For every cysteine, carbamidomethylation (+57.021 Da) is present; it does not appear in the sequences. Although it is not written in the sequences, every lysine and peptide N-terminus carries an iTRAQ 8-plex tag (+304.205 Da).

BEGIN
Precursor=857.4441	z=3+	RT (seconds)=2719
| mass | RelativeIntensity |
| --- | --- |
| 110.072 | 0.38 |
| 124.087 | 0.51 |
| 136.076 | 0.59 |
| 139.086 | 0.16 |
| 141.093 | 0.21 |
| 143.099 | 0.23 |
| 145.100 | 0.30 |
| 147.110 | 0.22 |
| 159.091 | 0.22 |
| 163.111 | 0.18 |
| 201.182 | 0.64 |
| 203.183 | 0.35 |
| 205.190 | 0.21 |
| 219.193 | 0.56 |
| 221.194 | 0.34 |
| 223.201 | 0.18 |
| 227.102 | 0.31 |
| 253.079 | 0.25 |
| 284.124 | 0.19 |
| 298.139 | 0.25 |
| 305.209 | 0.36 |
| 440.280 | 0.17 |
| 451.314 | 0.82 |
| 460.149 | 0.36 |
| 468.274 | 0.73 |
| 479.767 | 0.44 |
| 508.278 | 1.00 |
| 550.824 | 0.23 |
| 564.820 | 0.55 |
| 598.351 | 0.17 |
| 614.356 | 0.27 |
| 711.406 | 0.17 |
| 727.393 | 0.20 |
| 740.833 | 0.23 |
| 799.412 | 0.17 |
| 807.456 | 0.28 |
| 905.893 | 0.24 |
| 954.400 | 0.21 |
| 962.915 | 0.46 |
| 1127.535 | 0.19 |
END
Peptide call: YPIEHGIITNWDDMEK at M+1
Confidence in the match: 0.50
Could also be: nothing close
Precursor neutral mass: 2569.310 Da (M+1 peak)
Identified fragments:
* 451.314 = y1+
* 711.406 = y3+
* 1127.535 = y6+
* 468.274 = b1+
* 807.456 = b4+
* 614.356 = b8++
* 440.280 = a1+
* 110.072 = Imm-H
* 136.076 = Imm-Y
* 159.091 = Imm-W

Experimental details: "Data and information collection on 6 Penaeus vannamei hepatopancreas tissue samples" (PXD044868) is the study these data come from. Source species: Penaeus vannamei. Recorded for this sample: material: hepatopancreas; treatment: white spot syndrome virus infection; time: 12 h post infection. The protease here was trypsin. Data acquired on Q Exactive HF.